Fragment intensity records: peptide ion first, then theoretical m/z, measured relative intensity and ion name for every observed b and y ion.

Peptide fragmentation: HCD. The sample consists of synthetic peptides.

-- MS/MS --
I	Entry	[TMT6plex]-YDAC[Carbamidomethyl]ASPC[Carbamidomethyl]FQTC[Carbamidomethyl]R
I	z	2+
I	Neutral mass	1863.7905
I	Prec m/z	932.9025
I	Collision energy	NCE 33
M/Z	intensity	assignment
175.119	45.5	y(1)
335.150	6.1	y(2)
393.234	30.3	b(1)
436.197	9.1	y(3)
508.260	100.0	b(2)
564.256	12.1	y(4)
579.298	18.2	b(3)
711.324	18.2	y(5)
739.328	36.4	b(4)
810.365	48.5	b(5)
897.397	60.6	b(6)
968.408	48.5	y(7)
1055.440	27.3	y(8)
1126.477	18.2	y(9)
1154.481	12.1	b(8)
1286.507	12.1	y(10)
1357.545	48.5	y(11)
1429.608	9.1	b(10)
1472.572	21.2	y(12)

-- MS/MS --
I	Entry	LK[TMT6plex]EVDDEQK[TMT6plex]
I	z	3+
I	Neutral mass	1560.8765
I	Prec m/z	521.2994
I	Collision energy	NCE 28
M/Z	intensity	assignment
236.178	6.5	b(2)^2+
252.671	13.0	y(2)^2+
300.700	26.1	b(3)^2+
317.192	4.3	y(3)^2+
350.234	19.6	b(4)^2+
374.706	4.3	y(4)^2+
376.276	100.0	y(1)
407.747	26.1	b(5)^2+
432.219	6.5	y(5)^2+
465.261	30.4	b(6)^2+
471.349	37.0	b(2)
481.753	10.9	y(6)^2+
504.334	93.5	y(2)
529.782	21.7	b(7)^2+
546.275	4.3	y(7)^2+
593.811	13.0	b(8)^2+
600.392	73.9	b(3)
633.377	28.3	y(3)
699.460	26.1	b(4)
748.404	28.3	y(4)
863.431	56.5	y(5)
929.514	8.7	b(6)
1058.557	4.3	b(7)

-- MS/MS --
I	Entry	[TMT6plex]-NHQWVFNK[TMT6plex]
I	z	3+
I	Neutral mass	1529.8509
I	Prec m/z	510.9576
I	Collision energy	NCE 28
M/Z	intensity	assignment
241.140	3.0	b(2)^2+
305.169	70.0	b(3)^2+
319.197	4.0	y(3)^2+
344.213	3.0	b(1)
368.731	1.0	y(4)^2+
376.276	15.0	y(1)
398.209	100.0	b(4)^2+
447.743	59.0	b(5)^2+
461.771	2.0	y(5)^2+
481.272	26.0	b(2)
490.319	38.0	y(2)
521.277	7.0	b(6)^2+
525.800	1.0	y(6)^2+
578.298	2.0	b(7)^2+
609.331	25.0	b(3)
637.387	73.0	y(3)
736.456	21.0	y(4)
795.410	3.0	b(4)
894.478	2.0	b(5)
922.535	6.0	y(5)

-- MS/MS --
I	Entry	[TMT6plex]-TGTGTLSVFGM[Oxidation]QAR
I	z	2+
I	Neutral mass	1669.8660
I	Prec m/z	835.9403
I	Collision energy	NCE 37
M/Z	intensity	assignment
175.119	67.9	y(1)
246.156	15.1	y(2)
331.218	50.9	b(1)
374.215	22.6	y(3)
388.239	24.5	b(2)
489.287	26.4	b(3)
546.308	20.8	b(4)
578.271	1.9	y(5)
647.356	49.0	b(5)
725.340	3.8	y(6)
760.440	52.8	b(6)
824.408	1.9	y(7)
847.472	100.0	b(7)
911.440	3.8	y(8)
946.541	50.9	b(8)
1093.609	28.3	b(9)
1150.631	22.6	b(10)
1182.594	1.9	y(11)
1297.666	1.9	b(11)
1340.663	3.8	y(13)
1496.762	1.9	b(13)

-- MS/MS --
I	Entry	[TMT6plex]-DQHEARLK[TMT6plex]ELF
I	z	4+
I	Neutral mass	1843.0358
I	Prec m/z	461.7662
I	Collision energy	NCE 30
M/Z	intensity	assignment
166.086	20.8	y(1)
279.170	3.1	y(2)
305.661	18.8	b(3)^2+
345.197	100.0	b(1)
370.182	12.5	b(4)^2+
405.701	2.1	b(5)^2+
457.936	22.9	y(9)^3+
473.256	34.4	b(2)
479.617	3.1	b(8)^3+
500.623	14.6	y(10)^3+
517.832	3.1	y(6)^2+
522.632	34.4	b(9)^3+
553.350	46.9	y(7)^2+
560.326	39.6	b(10)^3+
610.315	3.1	b(3)
617.871	59.4	y(8)^2+
686.401	5.2	y(9)^2+

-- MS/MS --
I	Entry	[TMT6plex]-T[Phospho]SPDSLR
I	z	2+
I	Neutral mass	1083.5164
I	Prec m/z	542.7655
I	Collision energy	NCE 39
M/Z	intensity	assignment
175.119	66.0	y(1)
288.203	5.0	y(2)
294.161	2.0	y(5)^2+
375.235	100.0	y(3)
411.184	15.0	b(1)
490.262	3.0	y(4)
498.216	6.0	b(2)
587.315	30.0	y(5)
674.347	29.0	y(6)
710.296	16.0	b(4)
797.328	5.0	b(5)

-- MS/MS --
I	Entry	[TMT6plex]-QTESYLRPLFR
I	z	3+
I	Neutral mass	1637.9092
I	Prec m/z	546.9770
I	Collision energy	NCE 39
M/Z	intensity	assignment
120.081	18.0	imm F
175.119	72.0	y(1)
266.666	9.0	y(4)^2+
322.187	6.0	y(2)
358.229	20.0	b(1)
401.258	5.0	y(6)^2+
435.271	6.0	y(3)
459.276	22.0	b(2)
526.306	58.0	y(8)^2+
532.324	100.0	y(4)
554.303	28.0	b(7)^2+
588.319	43.0	b(3)
602.830	4.0	b(8)^2+
641.351	23.0	y(10)^2+
659.372	24.0	b(9)^2+
675.351	47.0	b(4)
732.906	35.0	b(10)^2+
838.414	26.0	b(5)
951.498	5.0	b(6)

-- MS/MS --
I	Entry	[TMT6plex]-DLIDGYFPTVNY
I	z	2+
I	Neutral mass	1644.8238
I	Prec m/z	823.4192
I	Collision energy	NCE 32
M/Z	intensity	assignment
182.081	3.0	y(1)
296.124	11.0	y(2)
345.197	4.0	b(1)
395.193	4.0	y(3)
458.281	6.0	b(2)
571.365	10.0	b(3)
593.293	17.0	y(5)
686.392	28.0	b(4)
740.361	3.0	y(6)
743.414	30.0	b(5)
906.477	100.0	b(6)
1053.545	99.0	b(7)
1150.598	1.0	b(8)
1251.646	9.0	b(9)
1350.714	3.0	b(10)

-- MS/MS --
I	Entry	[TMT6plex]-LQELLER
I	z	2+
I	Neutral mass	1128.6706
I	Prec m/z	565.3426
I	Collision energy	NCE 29
M/Z	intensity	assignment
175.119	100.0	y(1)
304.162	4.0	y(2)
343.254	26.0	b(1)
417.246	1.0	y(3)
471.313	11.0	b(2)
530.330	42.0	y(4)
600.355	59.0	b(3)
659.372	9.0	y(5)
713.440	50.0	b(4)
787.431	26.0	y(6)
826.524	49.0	b(5)
955.566	81.0	b(6)

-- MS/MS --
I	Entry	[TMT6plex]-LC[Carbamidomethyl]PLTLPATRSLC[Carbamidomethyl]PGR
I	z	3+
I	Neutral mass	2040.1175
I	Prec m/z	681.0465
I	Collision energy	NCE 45
M/Z	intensity	assignment
165.100	2.0	y(3)^2+
175.119	43.0	y(1)
232.140	2.0	y(2)
329.193	23.0	y(3)
343.254	45.0	b(1)
489.224	8.0	y(4)
503.285	100.0	b(2)
557.793	11.0	y(10)^2+
600.338	6.0	b(3)
602.308	7.0	y(5)
614.335	4.0	y(11)^2+
664.859	4.0	y(12)^2+
689.340	19.0	y(6)
713.422	24.0	b(4)
769.927	9.0	y(14)^2+
814.469	21.0	b(5)
849.943	5.0	y(15)^2+
927.553	7.0	b(6)
934.010	2.0	b(15)^2+
1095.643	3.0	b(8)
1114.579	5.0	y(10)